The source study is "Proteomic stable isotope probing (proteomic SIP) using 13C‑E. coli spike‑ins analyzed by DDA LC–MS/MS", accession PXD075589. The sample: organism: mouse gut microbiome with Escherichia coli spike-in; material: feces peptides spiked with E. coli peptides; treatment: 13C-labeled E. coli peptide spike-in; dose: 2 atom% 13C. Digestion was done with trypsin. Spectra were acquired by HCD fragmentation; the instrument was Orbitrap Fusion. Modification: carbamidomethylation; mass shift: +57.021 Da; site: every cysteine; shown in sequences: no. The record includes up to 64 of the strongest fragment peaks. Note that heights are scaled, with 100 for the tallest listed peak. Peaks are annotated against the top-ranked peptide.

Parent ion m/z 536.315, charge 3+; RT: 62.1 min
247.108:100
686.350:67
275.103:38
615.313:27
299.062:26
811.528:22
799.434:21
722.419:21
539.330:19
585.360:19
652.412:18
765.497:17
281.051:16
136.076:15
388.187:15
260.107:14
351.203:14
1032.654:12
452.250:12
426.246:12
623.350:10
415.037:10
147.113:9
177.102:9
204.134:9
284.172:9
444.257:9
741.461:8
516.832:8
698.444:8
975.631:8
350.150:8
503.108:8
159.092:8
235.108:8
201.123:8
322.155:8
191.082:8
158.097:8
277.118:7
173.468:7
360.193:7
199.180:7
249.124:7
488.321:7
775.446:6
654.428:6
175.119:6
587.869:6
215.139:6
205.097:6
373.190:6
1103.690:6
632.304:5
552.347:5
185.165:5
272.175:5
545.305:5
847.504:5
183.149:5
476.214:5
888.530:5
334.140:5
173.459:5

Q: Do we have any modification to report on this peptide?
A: Modifications to report: none.

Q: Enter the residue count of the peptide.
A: Residue count: 16.

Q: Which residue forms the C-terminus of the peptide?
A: The residue is lysine (K).

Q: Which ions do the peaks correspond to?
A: 147.113 (y1 +K); 284.172 (y2 +H); 426.246 (y4 +AA); 539.330 (y5 +I); 652.412 (y6 +I); 765.497 (y7 +L); 975.631 (y9 +PI); 488.321 (y9^2+); 1032.654 (y10 +G); 516.832 (y10^2+); 1103.690 (y11 +A); 552.347 (y11^2+); 587.869 (y12^2+ +A); 632.304 (b7)

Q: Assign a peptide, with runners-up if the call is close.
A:
- VGFEAAGPILIIAAHK: confident, 99%

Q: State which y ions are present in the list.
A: y1, y2, y4, y5, y6, y7, y9, y10, y11 and y12.

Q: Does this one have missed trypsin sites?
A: Missed cleavages: none.

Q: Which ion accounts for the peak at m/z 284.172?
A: m/z 284.172 = y2; the last 2 residues (HK), charge 1+.

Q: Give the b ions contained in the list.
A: b7.